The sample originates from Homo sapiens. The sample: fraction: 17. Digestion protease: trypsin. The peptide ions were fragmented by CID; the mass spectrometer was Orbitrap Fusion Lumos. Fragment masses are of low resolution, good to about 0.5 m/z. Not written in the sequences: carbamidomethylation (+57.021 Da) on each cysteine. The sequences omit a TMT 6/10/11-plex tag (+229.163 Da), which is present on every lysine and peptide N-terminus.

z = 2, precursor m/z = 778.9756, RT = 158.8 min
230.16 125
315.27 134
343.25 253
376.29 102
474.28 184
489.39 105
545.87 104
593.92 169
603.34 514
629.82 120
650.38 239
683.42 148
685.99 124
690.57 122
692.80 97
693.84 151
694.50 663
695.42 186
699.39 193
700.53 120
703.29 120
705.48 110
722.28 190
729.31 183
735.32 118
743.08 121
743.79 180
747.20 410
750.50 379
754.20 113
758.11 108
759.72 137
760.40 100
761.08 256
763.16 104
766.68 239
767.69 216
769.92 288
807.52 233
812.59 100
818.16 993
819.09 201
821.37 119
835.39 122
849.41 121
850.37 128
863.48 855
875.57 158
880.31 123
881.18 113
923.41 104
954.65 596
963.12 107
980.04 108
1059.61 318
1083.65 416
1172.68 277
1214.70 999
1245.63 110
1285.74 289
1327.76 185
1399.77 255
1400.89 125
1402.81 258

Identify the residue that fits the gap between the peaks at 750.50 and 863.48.
Delta = 112.98; match: leucine or isoleucine (L/I) (residue mass 113.08).

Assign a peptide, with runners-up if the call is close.
IMEFLPVLLPR (prob. 99%)

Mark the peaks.
1214.70 y10 | 863.48 b5 | 694.50 y6 | 954.65 y8 | 603.34 b3 | 1083.65 y9 | 750.50 b4 | 1059.61 b7 | 1285.74 b9 | 769.92 parent-H2O^2 | 1172.68 b8 | 343.25 b1 | 807.52 y7 | 695.42 y6 iso1 | 474.28 b2 | 315.27 a1

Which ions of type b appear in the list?
b1, b2, b3, b4, b5, b7, b8 and b9.

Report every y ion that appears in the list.
y6, y7, y8, y9 and y10.

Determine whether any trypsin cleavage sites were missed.
Count: 0.